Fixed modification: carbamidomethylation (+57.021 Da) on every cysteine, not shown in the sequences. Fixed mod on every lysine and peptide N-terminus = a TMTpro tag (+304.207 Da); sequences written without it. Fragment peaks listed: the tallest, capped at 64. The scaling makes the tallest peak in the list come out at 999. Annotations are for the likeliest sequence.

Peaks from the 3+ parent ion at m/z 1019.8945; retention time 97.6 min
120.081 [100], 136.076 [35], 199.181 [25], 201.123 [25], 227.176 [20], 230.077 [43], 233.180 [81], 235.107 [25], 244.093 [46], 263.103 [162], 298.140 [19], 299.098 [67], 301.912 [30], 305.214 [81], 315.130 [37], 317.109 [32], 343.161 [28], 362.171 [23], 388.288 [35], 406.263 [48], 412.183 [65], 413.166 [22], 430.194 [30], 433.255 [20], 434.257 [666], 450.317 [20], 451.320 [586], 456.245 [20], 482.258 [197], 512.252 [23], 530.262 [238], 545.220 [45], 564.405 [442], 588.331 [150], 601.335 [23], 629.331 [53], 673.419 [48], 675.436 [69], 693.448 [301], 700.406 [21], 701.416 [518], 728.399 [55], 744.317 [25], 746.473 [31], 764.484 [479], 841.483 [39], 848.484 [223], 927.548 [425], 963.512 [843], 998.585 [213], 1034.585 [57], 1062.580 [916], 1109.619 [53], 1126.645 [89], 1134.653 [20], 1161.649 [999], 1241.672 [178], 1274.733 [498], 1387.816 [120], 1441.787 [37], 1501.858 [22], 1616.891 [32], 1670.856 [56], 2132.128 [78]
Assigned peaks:
m/z 451.320: y1 +K
m/z 564.405: y2 +L
m/z 693.448: y3 +E
m/z 764.484: y4 +A
m/z 927.548: y5 +Y
m/z 998.585: y6 +A
m/z 1126.645: y7 +Q
m/z 1241.672: y8 +D
m/z 1441.787: y10 +SL
m/z 1670.856: y12 +ND
m/z 434.257: b1 +E
m/z 588.331: b3 +PG
m/z 701.416: b4 +L
m/z 848.484: b5 +F
m/z 963.512: b6 +D
m/z 1062.580: b7 +V
m/z 1161.649: b8 +V
m/z 1274.733: b9 +I
m/z 1387.816: b10 +I
m/z 1501.858: b11 +N
m/z 1616.891: b12 +D
m/z 675.436: y3-18
m/z 746.473: y4-18
m/z 1109.619: y7-17
m/z 406.263: a1
m/z 673.419: a4
m/z 1034.585: a7
m/z 199.181: internal II-28
m/z 201.123: internal SL
m/z 227.176: internal II
m/z 230.077: internal ND
m/z 235.107: internal AY
m/z 244.093: internal DQ
m/z 263.103: internal FD
m/z 299.098: internal NDS-18
m/z 315.130: internal DQA
m/z 317.109: internal NDS
m/z 343.161: internal IND
m/z 362.171: internal FDV
m/z 430.194: internal INDS
m/z 456.245: internal IIND
m/z 530.262: internal PGLFD
m/z 629.331: internal PGLFDV
m/z 120.081: imm. F
m/z 136.076: imm. Y
m/z 305.214: intact tag
First choice: EPGLFDVVIINDSLDQAYAELK, 0.99
Chemical formula: C127[13C]14H223N27[15N]4O43 | Theoretical neutral mass: 3056.6567 Da | Error: +1.6 ppm | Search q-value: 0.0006 | Observed mass: 3056.662 Da | Order not fixed by the main ion series: P2-G3, S13-L14

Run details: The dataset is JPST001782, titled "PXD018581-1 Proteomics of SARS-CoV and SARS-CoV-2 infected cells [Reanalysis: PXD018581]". Sample details: organism: Homo sapiens; strain: H1299; material: cells. Digestion of the proteins employed trypsin. MS/MS acquired on Q Exactive HF-X.